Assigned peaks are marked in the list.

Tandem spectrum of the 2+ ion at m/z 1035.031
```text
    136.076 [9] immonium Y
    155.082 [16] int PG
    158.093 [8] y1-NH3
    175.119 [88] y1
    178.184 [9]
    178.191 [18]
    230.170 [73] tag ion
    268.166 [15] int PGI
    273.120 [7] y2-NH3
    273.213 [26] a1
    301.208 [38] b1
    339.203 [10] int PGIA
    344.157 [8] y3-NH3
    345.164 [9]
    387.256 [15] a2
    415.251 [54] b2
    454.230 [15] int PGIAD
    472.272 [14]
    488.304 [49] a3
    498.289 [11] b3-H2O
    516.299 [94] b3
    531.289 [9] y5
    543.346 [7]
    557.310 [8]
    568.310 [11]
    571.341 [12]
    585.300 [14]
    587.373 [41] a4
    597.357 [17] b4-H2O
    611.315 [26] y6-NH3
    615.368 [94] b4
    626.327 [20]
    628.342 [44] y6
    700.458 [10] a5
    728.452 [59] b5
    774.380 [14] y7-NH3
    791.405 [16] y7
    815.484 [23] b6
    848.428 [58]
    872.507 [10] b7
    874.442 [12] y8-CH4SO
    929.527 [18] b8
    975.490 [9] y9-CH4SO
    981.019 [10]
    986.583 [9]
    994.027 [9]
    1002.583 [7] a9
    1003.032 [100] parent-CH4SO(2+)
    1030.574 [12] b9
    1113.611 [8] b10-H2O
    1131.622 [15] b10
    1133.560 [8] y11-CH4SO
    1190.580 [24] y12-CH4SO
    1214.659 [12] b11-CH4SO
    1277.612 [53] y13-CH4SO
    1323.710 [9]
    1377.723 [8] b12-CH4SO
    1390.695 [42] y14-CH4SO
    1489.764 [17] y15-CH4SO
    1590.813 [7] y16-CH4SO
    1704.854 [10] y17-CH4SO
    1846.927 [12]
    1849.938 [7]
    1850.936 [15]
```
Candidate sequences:
1) (tmt)-ANTVLSGGTTM(ox)YPGIADR (99%)
Mods: a TMT 6/10/11-plex tag on the N-terminus and oxidation on M11; Explained intensity: 83%; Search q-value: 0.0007; Measured neutral mass: 2068.047 Da; Cleavage: one end was not made by the enzyme; Order not shown by the fragments: G14-D17

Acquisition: The sample was prepared from Homo sapiens. The study examines how exposure to conventional glucose-based peritoneal dialysis fluid changes the proteome of peritoneal vascular endothelium. Omental arterioles were micro-dissected from biopsies of children on peritoneal dialysis and of age-matched controls with normal renal function, then compared by TMT multiplexed proteomics; a parallel in vitro endothelial cell model tested dialysis fluid with and without alanyl-glutamine. Proteins were cut into peptides with trypsin. Instrument: Q Exactive, HCD.